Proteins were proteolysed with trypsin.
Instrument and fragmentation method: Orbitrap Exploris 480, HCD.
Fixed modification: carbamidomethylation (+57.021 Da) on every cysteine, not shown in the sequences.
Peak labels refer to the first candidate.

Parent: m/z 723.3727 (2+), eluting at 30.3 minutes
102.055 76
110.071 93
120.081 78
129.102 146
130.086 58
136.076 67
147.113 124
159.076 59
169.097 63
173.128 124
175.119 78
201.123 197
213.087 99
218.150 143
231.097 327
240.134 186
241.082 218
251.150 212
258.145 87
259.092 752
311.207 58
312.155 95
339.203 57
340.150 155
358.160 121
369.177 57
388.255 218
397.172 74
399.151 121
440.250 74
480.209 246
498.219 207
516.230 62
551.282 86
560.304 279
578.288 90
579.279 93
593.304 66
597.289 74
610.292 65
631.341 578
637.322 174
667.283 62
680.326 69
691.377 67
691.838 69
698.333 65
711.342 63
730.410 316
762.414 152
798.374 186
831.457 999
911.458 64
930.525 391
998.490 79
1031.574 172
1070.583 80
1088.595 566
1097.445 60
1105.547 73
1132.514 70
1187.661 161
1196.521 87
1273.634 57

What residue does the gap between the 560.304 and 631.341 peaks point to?
For a gap of 71.037, the match is alanine (A), with residue mass 71.037.

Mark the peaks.
831.46 -> y9; 259.09 -> b2; 631.34 -> y7; 1088.60 -> y12; 930.53 -> y10; 231.10 -> a2; 730.41 -> y8; 560.30 -> y6; 241.08 -> b2-H2O; 388.26 -> y4; 498.22 -> b5-H2O; 201.12 -> y2-NH3; 240.13 -> int. VGT-H2O; 1031.57 -> y11; 1187.66 -> y13; 340.15 -> b3-H2O; 129.10 -> y1-H2O; 218.15 -> y2; 147.11 -> y1; 358.16 -> b3; 258.15 -> int. VGT; 1070.58 -> y12-H2O; 102.06 -> a1; 597.29 -> b6-H2O; 397.17 -> b4-H2O; 698.33 -> b7-H2O; 516.23 -> b5; 159.08 -> int. GT; 130.09 -> y1-NH3

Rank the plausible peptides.
EEVGTVTVAGDGIAK
Probability correct: 90%

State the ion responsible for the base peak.
m/z 831.457 is due to y9, that is, the last 9 residues (TVAGDGIAK), charge 1+.

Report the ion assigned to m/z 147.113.
The m/z 147.113 peak is y1, meaning the last residue (K), charge 1+.

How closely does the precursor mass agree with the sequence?
Theoretical m/z = 723.3777, thus error = -7.0 ppm.

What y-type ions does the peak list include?
y1, y2, y4, y6, y7, y8, y9, y10, y11, y12 and y13.